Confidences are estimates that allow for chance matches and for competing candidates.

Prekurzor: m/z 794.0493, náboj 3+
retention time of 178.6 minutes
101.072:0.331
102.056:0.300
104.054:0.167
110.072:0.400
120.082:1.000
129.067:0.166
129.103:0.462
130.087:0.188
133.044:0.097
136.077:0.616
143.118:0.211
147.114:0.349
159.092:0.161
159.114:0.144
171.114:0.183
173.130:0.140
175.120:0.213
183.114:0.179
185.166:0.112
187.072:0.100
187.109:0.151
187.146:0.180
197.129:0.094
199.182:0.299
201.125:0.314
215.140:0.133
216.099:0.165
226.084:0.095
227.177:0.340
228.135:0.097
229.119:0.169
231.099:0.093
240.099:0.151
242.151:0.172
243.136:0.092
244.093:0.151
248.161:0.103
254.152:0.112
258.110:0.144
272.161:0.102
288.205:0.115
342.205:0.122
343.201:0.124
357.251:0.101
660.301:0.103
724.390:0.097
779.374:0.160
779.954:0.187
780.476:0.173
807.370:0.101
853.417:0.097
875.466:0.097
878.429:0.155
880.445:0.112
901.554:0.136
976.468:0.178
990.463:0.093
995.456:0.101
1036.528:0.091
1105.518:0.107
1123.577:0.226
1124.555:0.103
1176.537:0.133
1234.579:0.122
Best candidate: EQFSGENISIVAEGANEEDLTK
Confidence: probable, 90%
Modified residues: none
Formula: C100H158N26O41
Monoisotopic mass: 2379.1078 Da
Bond coverage: 6 of 21
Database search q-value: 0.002
Protein match: Cytochrome b-c1 complex subunit 2, mitochondrial (QCR2, P83782)
Species: Candida albicans
Neutral mass: 2379.126 Da
Stretches of unproven order: E1-Q2, F3-I10, A12-E13, G14-L20
Identified fragments: 147.114 is y1; 248.161 is y2; 976.468 is y9; 1176.537 is y11; 258.110 is b2; 1105.518 is b10; 129.103 is y1-H2O; 130.087 is y1-NH3; 240.099 is b2-H2O; 102.056 is a1; 101.072 is immonium Q; 120.082 is immonium F

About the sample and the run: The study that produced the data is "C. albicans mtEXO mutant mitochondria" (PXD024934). Sample organism: Candida albicans. Sample details: material: isolated mitochondria; extract: FASP trypsin digest. Enzyme: trypsin. The instrument in this experiment was LTQ Orbitrap Elite; ions were fragmented by HCD.